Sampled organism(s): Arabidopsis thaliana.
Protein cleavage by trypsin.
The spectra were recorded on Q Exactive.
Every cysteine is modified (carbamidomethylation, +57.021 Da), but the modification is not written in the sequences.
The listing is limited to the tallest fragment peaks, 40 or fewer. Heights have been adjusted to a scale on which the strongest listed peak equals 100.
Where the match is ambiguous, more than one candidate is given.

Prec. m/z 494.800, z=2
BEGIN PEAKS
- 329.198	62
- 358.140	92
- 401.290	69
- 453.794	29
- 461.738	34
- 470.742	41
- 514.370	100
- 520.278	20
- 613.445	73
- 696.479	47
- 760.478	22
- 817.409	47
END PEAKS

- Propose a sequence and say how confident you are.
  EVM[Oxidation]VILIR - 99%

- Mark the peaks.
  - b3-H2O, 358.140
- y3, 401.290
- y4, 514.370
- y5, 613.445
- y6-CH4SO, 696.479
- y6, 760.478

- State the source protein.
  (thale cress) hypothetical protein (AN1_LOCUS26742, A0A654GF01), residues 733 to 740 (not unique: other genes encoding it, 2).

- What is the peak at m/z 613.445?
  At m/z 613.445 the ion is y5, which denotes the last 5 residues (VILIR), charge 1+.

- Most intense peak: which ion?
  For m/z 514.370, the assignment is y4: the last 4 residues (ILIR), charge 1+.

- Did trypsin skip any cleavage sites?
  The peptide contains none.